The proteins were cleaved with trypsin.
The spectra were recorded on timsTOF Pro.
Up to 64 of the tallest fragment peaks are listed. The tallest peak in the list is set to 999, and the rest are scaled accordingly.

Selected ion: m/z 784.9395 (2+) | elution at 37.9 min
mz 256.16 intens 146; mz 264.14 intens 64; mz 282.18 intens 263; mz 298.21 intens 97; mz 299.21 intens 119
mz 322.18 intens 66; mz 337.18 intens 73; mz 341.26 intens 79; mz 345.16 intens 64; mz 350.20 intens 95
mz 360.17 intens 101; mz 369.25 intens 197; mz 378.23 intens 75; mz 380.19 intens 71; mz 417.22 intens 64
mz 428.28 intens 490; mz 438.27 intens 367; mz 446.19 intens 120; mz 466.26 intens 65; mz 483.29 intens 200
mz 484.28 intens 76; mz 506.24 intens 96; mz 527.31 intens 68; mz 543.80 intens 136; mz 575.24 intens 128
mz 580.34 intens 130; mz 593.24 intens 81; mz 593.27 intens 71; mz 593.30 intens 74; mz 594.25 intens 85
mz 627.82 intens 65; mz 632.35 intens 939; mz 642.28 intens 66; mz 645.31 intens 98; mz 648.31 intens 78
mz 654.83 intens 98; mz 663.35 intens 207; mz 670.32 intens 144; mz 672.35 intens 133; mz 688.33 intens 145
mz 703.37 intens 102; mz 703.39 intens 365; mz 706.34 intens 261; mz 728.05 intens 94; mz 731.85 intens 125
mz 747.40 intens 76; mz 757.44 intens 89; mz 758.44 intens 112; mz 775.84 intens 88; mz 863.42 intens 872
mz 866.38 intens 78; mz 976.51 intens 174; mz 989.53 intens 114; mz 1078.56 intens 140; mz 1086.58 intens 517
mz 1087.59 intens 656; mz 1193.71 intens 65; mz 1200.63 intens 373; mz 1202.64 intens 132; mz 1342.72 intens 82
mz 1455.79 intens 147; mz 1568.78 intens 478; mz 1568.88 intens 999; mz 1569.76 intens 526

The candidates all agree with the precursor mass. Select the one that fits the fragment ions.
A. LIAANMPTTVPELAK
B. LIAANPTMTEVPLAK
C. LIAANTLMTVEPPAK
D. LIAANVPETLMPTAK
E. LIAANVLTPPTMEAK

Answer: B (LIAANPTMTEVPLAK). Looking at matched b and y ions, we get 9 for A, 12 for B, 8 for C, 8 for D and 8 for E.

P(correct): 99%
Peak assignments: y4 (428.28), y7 (757.44), y9 (989.53), y10 (1086.58), y10^2 (543.80), y11 (1200.63), y13 (1342.72), y14 (1455.79), b3 (298.21), b4 (369.25), b5 (483.29), b6 (580.34), y12-NH3^2 (627.82), y13-NH3^2 (663.35), b5-NH3 (466.26), a4 (341.26), precursor (1568.88), internal-PLA (282.18), y10 13C (1087.59)